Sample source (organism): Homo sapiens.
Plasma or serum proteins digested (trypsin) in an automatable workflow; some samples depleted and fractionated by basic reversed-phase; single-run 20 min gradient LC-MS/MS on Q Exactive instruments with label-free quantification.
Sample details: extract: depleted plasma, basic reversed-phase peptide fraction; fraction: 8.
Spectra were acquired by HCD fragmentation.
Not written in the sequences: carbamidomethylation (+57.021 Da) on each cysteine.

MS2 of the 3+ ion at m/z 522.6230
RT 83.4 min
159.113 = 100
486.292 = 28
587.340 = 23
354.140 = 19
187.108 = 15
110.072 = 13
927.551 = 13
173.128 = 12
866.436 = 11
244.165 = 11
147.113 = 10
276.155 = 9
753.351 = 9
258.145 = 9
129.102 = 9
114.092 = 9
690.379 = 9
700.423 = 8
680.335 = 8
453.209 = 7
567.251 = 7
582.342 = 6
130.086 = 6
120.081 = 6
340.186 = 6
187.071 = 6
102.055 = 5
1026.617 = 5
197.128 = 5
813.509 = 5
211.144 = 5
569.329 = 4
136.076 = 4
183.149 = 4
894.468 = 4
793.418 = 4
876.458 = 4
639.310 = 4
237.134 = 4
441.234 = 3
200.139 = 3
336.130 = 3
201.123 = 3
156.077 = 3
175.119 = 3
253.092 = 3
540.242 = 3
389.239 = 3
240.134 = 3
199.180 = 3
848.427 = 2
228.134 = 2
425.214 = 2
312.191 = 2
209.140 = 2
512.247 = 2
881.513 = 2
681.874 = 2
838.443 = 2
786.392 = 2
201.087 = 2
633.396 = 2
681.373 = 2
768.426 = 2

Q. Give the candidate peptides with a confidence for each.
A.
  SVTDHVNLITPLEK (firm, 99%)

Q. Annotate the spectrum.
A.
mz,ion
102.06,E immonium
110.07,H immonium
129.10,y1-H2O
130.09,y1-NH3
147.11,y1
159.11,a2
173.13,internal VT-CO
183.15,internal PL-CO
187.11,b2
200.14,internal NL-CO
201.12,internal VT
209.14,internal HV-CO
211.14,internal PL
228.13,internal NL
237.13,internal HV
253.09,internal DH
258.15,y2-H2O
276.16,y2
312.19,internal ITP
336.13,internal TDH-H2O
340.19,internal PLE
354.14,internal TDH
389.24,y3
441.23,internal TPLE
453.21,internal VTDH
486.29,y4
512.25,a5
540.24,b5
569.33,y5-H2O
582.34,y10 2+
587.34,y5
639.31,b6
681.37,y12-H2O 2+
681.87,y12-H2O 2+ 13C
690.38,y12 2+
700.42,y6
753.35,b7
813.51,y7
838.44,a8
848.43,b8-H2O
866.44,b8
927.55,y8
1026.62,y9

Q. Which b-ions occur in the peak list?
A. b2, b5, b6, b7 and b8.

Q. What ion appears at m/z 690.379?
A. Peak at m/z 690.379, assigned y12 2+: the last 12 residues (TDHVNLITPLEK), charge 2+.